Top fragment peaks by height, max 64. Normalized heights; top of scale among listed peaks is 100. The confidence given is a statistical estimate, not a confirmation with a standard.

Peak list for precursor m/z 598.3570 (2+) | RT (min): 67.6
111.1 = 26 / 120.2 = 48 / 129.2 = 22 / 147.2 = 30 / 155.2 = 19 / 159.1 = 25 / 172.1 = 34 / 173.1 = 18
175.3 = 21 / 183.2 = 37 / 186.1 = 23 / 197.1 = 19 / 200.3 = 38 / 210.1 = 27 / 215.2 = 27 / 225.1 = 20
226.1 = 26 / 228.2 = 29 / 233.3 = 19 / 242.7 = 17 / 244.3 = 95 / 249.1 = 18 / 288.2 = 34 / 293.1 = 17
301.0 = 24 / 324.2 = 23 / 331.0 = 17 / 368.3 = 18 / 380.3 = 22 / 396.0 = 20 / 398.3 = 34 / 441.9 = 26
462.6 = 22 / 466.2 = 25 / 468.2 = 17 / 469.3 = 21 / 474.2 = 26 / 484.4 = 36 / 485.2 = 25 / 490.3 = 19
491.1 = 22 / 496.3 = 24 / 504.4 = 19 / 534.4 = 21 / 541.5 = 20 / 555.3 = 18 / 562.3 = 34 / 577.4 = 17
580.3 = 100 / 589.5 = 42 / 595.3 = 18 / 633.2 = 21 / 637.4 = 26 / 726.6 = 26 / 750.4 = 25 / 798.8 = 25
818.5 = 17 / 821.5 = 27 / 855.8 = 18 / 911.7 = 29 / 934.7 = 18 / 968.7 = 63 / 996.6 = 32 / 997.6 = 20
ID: QVLEANLALPK
P(correct): 0.99
PTMs: none
Mass error: +1.9 ppm
Share of listed intensity explained: 25%
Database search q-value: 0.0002
Neutral mass: 1194.699 Da
Residues the ladder does not order: Q1-V2, L3-E4, A5-N6, L7-L9
Fragment assignments: 129.2: y(1)-H2O; 147.2: y(1); 200.3: a(2); 228.2: b(2); 244.3: y(2); 541.5: y(5); 589.5: parent-H2O(2+); 637.4: b(6)-H2O; 726.6: y(7); 821.5: b(8)-H2O; 934.7: b(9)-H2O; 968.7: y(9)

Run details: Peptides were generated by digestion with trypsin. MS/MS fragmentation: HCD. Low-resolution MS/MS; allow 0.5 m/z on fragment masses.